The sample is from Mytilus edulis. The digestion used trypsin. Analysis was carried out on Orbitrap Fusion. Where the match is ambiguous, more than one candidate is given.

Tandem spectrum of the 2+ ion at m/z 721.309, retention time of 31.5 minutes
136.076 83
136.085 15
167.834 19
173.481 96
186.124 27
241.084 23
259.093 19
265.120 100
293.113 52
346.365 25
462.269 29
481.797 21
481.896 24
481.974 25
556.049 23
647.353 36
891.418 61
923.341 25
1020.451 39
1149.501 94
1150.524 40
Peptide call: YEEES(+27.99)ENASSLR (low, 40%)
Precursor neutral mass: 1440.603 Da
Interpreted peaks:
a2 265.120
y10 1149.501
imm. Y 136.076
y8 891.418
b2 293.113
y9 1020.451
y6 647.353
y4 462.269
internal-EE-H2O 241.084
internal-EE 259.093